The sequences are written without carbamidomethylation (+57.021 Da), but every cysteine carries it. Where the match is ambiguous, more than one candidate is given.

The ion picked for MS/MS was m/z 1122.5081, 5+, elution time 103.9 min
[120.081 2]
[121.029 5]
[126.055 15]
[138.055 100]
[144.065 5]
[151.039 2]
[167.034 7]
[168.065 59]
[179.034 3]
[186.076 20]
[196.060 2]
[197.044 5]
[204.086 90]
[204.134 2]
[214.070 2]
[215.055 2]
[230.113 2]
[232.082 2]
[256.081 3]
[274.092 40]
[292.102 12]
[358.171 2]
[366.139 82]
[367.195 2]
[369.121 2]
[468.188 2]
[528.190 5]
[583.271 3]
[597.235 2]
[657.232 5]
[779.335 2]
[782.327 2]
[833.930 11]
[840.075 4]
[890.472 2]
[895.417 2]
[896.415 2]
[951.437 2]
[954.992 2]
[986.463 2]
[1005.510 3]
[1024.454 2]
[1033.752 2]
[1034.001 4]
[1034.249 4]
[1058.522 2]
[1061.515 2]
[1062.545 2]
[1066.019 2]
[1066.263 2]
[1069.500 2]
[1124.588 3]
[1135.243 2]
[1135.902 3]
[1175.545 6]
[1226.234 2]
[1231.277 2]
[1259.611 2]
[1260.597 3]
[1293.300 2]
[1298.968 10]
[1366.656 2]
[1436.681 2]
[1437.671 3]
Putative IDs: {"ADTHDEILEGLNFNLTEIPEAQIHEGFQELLR, glycosylated (about 1915 Da of glycan, composition uncertain), taking the precursor as the M+2 isotope peak": "very likely"}
Neutral mass: 5607.504 Da
Fragment assignments: 120.081: F immonium | 138.055: ox HexNAc fragment | 144.065: ox HexNAc fragment | 168.065: ox HexNAc-2H2O | 186.076: ox HexNAc-H2O | 204.086: ox HexNAc | 366.139: ox HexHexNAc | 528.190: ox Hex2HexNAc | 782.327: b7 | 833.930: y14 2+ | 890.472: y15 2+ | 895.417: b8 | 954.992: y16 2+ | 1005.510: y17 2+ | 1024.454: b9 | 1231.277: Y0 3+ | 1298.968: Y1 3+ | 1366.656: Y2 3+ | 1437.671: b13-H2O

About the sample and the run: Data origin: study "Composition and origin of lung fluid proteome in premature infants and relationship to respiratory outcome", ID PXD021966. Species of origin: Homo sapiens. Global proteomics of tracheal aspirate and plasma from intubated extremely premature infants with lung injury, to find the composition and origin of lung fluid proteins and candidate biomarkers of later respiratory outcome. This deposit contains tracheal aspirate and plasma runs from different infants. Experimental condition: material: blood plasma; clinical group: intubated premature infant with lung injury. Proteolysis: trypsin. The peptide ions were fragmented by HCD; the mass spectrometer was Q Exactive.